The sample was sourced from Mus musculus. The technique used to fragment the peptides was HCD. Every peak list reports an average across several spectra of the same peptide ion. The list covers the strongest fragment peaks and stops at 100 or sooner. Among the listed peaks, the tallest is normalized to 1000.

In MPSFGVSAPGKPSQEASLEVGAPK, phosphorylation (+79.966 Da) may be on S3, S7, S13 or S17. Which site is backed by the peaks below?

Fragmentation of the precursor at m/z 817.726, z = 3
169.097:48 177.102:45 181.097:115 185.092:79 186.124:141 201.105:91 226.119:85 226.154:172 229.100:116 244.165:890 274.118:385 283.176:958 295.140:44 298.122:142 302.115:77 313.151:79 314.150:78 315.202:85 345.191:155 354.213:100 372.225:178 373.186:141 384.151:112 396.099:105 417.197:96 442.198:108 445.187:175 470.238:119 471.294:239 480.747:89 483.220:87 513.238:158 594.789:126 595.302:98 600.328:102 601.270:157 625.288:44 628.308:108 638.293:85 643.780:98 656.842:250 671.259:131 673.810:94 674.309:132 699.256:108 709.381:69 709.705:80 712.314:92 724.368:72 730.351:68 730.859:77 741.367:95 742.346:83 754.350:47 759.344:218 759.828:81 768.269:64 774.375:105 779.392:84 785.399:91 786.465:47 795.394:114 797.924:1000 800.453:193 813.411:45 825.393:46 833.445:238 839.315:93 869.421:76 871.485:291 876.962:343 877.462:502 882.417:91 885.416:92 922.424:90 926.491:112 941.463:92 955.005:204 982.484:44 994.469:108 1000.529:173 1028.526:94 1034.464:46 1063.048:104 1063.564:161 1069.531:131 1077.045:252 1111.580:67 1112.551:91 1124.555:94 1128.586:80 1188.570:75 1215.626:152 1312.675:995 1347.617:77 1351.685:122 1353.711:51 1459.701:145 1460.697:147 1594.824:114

The peptide is MPS[+79.9663]FGVSAPGKPSQEASLEVGAPK; the site is S3. Modification at S3 explains y18 2+ at 876.962, y19 2+ at 926.491 and y20 2+ at 955.005; modification at S7 does not. Fits S3, not S13: y16 2+ at 797.924, y18 2+ at 876.962 and y13 at 1312.675. A fit to y16 2+ at 797.924, y18 2+ at 876.962 and y13 at 1312.675 is obtained with S3 and not with S17.

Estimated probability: 99%
Peaks accounted for: y2 = 244.165, y3 = 315.202, y4 = 372.225, y5 = 471.294, y6 = 600.328, y8 = 800.453, y9 = 871.485, y10 = 1000.529, y11 = 1128.586, y12 = 1215.626, y13 = 1312.675, y13 2+ = 656.842, y16 = 1594.824, y16 2+ = 797.924, y17 2+ = 833.445, y18 2+ = 876.962, y19 2+ = 926.491, y20 2+ = 955.005, y21 2+ = 1028.526, b2 = 229.100, b3 = 396.099, b6 = 699.256, y2-H2O = 226.154, y4-H2O = 354.213, y22-H3PO4 2+ = 1063.048, b3-H3PO4 = 298.122, b4-H3PO4 = 445.187, b7-H2O = 768.269, b8-H3PO4 = 759.344, b8-H2O = 839.315, a2 = 201.105, a6 = 671.259, internal-AP = 169.097, internal-PS = 185.092, internal-GK = 186.124, internal-APG = 226.119, internal-PGK = 283.176, internal-PSQ-H2O = 295.140, internal-PSQ = 313.151, internal-PSQE = 442.198, y18 2+ 13C = 877.462, y22-H3PO4 2+ 13C = 1063.564